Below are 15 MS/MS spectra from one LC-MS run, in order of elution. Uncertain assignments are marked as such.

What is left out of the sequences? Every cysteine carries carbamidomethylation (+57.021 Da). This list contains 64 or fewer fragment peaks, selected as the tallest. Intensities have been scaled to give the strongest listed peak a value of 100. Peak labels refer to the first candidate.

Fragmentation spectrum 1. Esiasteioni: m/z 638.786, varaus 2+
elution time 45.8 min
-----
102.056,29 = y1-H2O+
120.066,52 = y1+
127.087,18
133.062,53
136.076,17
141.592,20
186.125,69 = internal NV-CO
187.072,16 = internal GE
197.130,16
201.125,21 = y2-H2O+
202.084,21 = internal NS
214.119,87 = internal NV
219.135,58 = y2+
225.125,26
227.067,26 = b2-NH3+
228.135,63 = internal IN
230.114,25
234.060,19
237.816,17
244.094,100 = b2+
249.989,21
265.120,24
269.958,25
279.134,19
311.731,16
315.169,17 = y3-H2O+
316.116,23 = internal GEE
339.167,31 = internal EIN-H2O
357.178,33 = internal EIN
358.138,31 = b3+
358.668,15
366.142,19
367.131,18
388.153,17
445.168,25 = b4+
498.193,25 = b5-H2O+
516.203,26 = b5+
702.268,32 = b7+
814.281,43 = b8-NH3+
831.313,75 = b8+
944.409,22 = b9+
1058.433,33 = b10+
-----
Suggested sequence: DQNSAGEEINVT, probability 99%
Chemical formula: C50H81N15O24; Share of listed intensity explained: 71%; Order taken from the database: D1-Q2, G6-E7

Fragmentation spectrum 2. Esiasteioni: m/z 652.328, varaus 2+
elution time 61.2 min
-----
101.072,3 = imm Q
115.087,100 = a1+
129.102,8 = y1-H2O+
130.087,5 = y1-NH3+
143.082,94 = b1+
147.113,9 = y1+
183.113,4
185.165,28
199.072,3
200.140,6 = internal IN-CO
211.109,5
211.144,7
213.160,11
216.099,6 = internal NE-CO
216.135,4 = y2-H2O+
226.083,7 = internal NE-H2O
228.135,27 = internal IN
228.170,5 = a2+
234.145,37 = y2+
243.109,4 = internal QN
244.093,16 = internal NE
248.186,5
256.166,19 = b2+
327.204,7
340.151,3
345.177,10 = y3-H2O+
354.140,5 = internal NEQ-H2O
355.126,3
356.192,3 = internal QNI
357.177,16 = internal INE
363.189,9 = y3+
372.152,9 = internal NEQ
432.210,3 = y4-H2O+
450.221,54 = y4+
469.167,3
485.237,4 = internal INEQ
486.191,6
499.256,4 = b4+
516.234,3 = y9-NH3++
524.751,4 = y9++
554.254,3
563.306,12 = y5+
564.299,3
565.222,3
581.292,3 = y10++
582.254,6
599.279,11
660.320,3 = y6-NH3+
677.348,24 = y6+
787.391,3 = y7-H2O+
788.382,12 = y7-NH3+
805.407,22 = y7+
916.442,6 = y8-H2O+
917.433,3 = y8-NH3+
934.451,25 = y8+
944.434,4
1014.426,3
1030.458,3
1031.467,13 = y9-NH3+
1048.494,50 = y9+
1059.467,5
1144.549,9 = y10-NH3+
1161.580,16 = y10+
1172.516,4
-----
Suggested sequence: (+43.01)-VINEQNISESK, probability 85%
Chemical formula: C53H90N16O22; Share of listed intensity explained: 84%; Order taken from the database: none

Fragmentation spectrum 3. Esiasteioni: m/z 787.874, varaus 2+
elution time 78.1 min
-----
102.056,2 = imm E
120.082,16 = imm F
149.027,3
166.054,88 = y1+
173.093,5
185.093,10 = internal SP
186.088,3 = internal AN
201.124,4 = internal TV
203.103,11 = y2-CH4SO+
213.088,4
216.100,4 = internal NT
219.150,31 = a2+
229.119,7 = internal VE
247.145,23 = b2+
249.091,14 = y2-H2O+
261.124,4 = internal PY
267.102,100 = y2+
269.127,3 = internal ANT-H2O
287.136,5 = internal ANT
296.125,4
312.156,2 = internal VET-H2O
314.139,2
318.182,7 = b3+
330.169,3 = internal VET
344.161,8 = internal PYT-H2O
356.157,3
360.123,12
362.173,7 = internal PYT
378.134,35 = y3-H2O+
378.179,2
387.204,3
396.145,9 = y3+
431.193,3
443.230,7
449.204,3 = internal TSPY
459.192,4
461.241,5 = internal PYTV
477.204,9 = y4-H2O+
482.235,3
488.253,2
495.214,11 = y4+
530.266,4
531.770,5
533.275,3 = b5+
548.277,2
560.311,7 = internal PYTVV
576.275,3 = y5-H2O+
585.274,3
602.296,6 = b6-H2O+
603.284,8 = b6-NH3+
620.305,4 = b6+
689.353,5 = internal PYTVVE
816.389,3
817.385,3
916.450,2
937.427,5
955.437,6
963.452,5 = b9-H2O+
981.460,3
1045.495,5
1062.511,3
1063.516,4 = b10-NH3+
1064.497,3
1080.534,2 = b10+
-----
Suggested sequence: FVANTSPYTVVETM(+15.99), probability 99%
Chemical formula: C70H107N15O24S; Share of listed intensity explained: 82%; Order taken from the database: F1-V2, N4-T5, P7-V10

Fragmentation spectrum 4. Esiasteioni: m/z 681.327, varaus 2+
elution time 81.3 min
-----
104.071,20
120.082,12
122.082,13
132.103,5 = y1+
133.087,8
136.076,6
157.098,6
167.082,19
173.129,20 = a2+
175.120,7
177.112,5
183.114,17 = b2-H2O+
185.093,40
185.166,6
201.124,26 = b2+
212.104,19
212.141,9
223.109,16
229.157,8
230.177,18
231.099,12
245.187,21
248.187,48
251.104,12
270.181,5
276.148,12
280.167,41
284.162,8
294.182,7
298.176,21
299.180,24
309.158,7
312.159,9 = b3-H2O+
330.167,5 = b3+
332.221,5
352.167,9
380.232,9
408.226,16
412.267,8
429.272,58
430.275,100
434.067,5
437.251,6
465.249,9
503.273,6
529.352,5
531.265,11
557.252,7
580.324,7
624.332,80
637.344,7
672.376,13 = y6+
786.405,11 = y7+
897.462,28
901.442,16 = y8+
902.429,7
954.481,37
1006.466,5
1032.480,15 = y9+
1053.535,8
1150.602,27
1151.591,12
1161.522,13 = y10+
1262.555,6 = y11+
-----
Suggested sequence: VTEMDNPRGETL, probability 90%
Chemical formula: C55H92N16O22S; Share of listed intensity explained: 15%; Order taken from the database: P7-T11

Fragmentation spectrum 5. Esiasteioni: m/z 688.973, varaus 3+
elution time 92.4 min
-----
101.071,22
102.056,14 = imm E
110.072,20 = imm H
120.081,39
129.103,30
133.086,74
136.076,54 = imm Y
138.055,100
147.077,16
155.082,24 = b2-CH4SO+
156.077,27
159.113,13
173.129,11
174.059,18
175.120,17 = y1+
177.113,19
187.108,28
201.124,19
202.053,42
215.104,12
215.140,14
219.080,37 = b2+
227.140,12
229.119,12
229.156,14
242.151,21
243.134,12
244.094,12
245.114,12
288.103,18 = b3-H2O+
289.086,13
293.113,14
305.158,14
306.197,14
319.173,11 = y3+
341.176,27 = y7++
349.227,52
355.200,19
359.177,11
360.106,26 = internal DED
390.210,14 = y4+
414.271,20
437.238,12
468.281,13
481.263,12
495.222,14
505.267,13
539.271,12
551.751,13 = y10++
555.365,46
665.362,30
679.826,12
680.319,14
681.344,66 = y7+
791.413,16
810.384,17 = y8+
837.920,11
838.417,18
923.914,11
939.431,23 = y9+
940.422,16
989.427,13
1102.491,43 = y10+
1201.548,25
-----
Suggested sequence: AM(+15.99)SVDEDVVYEEPGHAGSR selected as M+1, probability 99%
Chemical formula: C85H130N24O34S; Share of listed intensity explained: 29%; Order taken from the database: A1-M2, S3-V9, P13-H15, G17-S18

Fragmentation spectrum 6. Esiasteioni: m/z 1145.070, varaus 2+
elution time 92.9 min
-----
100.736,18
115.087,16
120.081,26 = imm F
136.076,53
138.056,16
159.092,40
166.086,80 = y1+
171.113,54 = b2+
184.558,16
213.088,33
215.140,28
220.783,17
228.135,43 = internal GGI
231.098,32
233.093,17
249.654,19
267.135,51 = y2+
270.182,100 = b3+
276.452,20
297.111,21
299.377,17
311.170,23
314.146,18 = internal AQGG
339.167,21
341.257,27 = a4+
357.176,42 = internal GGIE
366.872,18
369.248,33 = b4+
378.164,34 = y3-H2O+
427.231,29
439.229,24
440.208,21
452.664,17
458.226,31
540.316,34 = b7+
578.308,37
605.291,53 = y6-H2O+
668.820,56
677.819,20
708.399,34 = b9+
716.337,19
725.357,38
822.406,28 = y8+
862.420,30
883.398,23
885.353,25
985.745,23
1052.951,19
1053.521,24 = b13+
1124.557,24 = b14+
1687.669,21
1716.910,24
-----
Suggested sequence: VAVVGGGPAGGCAAETLAQGGIETF, probability 90%
Chemical formula: C98H157N27O34S; Share of listed intensity explained: 44%; Order taken from the database: V1-A2, P8-A9, G10-A13, E15-L17, A18-E23

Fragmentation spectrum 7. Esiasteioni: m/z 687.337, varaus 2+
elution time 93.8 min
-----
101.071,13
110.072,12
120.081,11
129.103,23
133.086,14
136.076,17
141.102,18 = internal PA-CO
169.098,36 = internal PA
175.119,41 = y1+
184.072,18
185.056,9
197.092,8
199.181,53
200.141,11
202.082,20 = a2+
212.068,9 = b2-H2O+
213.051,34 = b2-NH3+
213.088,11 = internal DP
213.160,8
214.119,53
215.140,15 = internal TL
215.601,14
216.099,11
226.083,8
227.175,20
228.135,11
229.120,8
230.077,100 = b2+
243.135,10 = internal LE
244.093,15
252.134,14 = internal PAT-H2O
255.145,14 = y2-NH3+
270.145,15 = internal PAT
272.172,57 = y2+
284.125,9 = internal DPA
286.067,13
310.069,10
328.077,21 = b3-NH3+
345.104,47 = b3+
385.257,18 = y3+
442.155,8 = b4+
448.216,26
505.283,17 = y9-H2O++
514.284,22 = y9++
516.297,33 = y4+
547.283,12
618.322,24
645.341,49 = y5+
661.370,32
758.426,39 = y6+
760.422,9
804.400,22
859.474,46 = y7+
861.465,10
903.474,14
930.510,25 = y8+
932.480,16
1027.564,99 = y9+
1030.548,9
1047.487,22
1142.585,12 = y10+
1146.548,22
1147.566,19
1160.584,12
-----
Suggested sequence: NDDPATLEMLPR selected as M+2, probability 99%
Chemical formula: C57H94N16O21S; Share of listed intensity explained: 58%; Order taken from the database: N1-D2

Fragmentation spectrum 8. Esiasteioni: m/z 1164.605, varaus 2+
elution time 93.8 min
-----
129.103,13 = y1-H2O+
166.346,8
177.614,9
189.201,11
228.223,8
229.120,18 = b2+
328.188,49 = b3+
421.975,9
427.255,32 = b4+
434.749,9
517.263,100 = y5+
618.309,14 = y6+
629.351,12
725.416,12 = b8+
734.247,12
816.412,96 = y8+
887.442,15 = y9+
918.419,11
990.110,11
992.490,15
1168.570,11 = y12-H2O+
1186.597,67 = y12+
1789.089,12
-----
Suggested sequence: DLVVLGGAESSLPTTAPTTPGESK selected as M+1, probability 90%
Chemical formula: C100H167N25O38; Share of listed intensity explained: 77%; Order taken from the database: D1-L2, L5-A8, E9-L12, P13-T15, P17-T18, P20-K24

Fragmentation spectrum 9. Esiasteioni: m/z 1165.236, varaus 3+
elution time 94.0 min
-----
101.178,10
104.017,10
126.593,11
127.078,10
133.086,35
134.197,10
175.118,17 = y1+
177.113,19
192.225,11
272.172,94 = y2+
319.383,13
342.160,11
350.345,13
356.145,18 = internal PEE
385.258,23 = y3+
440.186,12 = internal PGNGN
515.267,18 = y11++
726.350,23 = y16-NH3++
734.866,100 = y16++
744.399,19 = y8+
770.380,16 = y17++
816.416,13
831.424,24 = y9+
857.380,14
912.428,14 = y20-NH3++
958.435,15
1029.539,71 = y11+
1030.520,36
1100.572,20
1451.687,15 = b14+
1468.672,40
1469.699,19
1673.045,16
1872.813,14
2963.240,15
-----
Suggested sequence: LTGSVSSLSYTPEELSSVDAPGNGNPTSGGSSALPR selected as M+2, probability 90%
Chemical formula: C146H235N41O58; Share of listed intensity explained: 57%; Order taken from the database: L1-E14, L15-D19, P21-N25, P26-T27, G29-A33

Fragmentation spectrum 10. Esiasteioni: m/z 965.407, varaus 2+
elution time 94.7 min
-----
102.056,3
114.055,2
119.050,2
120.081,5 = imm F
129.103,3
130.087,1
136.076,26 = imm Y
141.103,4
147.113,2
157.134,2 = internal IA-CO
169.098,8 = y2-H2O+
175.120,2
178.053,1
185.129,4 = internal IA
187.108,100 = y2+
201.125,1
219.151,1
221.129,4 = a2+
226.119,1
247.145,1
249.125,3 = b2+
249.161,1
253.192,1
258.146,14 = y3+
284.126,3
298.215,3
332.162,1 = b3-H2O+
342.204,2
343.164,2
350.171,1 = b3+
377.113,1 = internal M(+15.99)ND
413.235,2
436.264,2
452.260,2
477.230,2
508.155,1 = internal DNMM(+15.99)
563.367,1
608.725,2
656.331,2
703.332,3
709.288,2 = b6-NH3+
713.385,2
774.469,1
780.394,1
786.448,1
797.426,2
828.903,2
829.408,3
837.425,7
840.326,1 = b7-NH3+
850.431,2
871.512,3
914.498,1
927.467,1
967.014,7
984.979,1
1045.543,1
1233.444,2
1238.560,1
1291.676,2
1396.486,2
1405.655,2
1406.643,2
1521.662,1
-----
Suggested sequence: TFTFDNMM(+15.99)NDYYIAPA, probability 70% / TFTFDNM(+15.99)MNDYYIAPA, probability 5%

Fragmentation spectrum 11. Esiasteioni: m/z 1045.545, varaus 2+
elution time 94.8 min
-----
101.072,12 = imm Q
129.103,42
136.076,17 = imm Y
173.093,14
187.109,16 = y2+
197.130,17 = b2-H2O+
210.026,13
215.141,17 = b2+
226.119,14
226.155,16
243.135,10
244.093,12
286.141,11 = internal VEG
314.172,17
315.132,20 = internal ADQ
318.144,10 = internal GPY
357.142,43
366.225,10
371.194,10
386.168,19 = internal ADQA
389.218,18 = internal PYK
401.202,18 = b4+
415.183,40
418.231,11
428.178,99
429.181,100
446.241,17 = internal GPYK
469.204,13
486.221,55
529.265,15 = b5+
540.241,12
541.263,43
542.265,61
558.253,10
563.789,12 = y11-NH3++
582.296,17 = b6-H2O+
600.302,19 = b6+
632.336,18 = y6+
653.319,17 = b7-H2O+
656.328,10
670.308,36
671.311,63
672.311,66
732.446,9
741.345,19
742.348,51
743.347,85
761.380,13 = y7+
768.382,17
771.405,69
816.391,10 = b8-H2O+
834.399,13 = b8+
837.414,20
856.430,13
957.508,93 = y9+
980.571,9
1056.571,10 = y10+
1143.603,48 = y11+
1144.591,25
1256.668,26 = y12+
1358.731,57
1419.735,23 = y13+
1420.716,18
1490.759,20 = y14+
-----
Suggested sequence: LTADQAAYISVPVEGPYKPA, probability 99%
Chemical formula: C96H148N22O30; Share of listed intensity explained: 31%; Order taken from the database: L1-T2, A3-D4, P12-V13, G15-K18, P19-A20

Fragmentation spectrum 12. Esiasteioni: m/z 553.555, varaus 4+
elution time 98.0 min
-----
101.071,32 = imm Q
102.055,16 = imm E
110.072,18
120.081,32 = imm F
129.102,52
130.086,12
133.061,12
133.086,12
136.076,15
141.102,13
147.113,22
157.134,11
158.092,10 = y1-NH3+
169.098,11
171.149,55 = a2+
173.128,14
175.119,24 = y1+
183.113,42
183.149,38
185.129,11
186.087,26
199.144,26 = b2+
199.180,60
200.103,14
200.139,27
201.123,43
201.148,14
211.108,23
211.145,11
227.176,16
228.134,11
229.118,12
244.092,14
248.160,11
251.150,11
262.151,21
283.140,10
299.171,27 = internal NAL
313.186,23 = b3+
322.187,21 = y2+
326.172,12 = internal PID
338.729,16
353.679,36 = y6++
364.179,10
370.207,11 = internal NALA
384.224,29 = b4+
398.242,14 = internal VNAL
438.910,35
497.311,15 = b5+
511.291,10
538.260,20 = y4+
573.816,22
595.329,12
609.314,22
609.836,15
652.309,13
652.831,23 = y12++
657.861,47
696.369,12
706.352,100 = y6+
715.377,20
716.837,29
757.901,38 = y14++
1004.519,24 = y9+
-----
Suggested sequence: VVNALAQPIDGKGQIPASEFR selected as M+1, probability 99%
Chemical formula: C98H160N28O30; Share of listed intensity explained: 40%; Order taken from the database: A6-Q7, P8-I9, D10-K12, G13-I15, P16-A17, S18-E19

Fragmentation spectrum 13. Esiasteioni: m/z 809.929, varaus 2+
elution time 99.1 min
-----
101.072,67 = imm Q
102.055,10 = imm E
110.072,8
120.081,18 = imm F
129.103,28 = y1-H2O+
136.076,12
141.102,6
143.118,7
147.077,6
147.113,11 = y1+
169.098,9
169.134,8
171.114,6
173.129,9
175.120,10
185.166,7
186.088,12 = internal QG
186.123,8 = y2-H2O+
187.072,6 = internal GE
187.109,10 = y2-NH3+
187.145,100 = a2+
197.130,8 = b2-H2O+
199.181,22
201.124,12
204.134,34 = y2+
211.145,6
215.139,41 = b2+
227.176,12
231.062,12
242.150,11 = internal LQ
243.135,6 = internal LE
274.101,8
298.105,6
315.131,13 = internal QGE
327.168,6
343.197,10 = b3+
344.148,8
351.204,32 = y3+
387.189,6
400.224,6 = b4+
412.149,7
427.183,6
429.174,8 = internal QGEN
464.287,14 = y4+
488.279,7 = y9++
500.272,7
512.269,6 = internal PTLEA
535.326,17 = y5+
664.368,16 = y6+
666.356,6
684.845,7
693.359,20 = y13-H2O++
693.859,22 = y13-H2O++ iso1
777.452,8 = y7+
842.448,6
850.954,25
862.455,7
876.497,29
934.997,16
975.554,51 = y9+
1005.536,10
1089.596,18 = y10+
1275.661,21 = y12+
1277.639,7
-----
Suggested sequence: TLQGENPTLEALFGK selected as M+1, probability 99%
Chemical formula: C72H116N18O24; Share of listed intensity explained: 67%; Order taken from the database: T1-L2, P7-T8

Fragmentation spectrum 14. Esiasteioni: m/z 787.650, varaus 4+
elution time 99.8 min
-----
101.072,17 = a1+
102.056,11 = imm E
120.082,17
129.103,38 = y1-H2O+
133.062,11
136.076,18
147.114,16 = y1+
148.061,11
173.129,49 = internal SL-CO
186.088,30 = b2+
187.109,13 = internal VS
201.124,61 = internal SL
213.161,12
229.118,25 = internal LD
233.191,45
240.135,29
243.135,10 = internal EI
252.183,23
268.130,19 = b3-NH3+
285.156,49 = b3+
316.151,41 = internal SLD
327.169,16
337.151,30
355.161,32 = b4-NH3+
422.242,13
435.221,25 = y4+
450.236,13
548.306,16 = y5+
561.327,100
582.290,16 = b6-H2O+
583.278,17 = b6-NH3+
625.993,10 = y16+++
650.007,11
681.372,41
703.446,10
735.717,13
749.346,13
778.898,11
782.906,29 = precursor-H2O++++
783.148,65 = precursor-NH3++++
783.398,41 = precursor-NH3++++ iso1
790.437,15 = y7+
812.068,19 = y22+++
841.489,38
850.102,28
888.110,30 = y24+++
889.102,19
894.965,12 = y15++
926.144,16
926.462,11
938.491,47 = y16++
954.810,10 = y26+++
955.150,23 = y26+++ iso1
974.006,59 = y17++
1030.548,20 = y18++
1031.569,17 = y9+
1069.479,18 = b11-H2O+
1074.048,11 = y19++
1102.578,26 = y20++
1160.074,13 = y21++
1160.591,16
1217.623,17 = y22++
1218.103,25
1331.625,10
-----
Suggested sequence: QGVSLDLDDGSLASEDQKEKLQEIISNSK selected as M+1, probability 99%
Chemical formula: C131H220N36O53; Share of listed intensity explained: 62%; Order taken from the database: Q1-G2, S4-L5, D6-L7, E15-K20, L21-Q22, E23-I24, S26-S28

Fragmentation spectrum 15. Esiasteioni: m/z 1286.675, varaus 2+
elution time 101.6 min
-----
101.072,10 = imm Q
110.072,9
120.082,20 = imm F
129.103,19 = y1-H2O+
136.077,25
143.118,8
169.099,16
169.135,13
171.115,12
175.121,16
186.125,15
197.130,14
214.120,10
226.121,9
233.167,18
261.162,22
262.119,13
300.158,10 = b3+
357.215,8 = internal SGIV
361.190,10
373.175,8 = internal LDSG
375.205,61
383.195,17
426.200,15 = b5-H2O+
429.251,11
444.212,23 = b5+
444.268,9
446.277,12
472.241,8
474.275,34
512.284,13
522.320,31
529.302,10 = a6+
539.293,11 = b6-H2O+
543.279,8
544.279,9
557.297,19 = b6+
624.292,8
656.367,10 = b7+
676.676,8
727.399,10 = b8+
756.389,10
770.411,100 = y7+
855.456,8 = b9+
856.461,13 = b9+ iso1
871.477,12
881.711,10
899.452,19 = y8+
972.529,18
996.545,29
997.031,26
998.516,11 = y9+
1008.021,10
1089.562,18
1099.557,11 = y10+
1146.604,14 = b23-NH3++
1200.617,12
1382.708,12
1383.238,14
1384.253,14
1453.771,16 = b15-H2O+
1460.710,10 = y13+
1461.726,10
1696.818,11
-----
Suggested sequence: ALDSGIVAQAALDVFTVEPPAKDDK selected as M+2, probability 90%
Chemical formula: C114H184N28O39; Share of listed intensity explained: 36%; Order taken from the database: A1-D3, S4-G5, A10-L12, D13-F15, P19-K25

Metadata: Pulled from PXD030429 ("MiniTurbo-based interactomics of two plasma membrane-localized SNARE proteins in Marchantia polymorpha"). Sampled organism(s): Marchantia polymorpha. The study sets up miniTurbo-based proximity biotin labelling in the liverwort Marchantia polymorpha, using the plasma membrane SNARE proteins MpSYP12A and MpSYP13B as baits. Streptavidin pulldowns are compared with a Myc co-immunoprecipitation approach to identify candidate interactors of each SNARE. Protein digestion was performed with trypsin. Acquired on Q Exactive with HCD.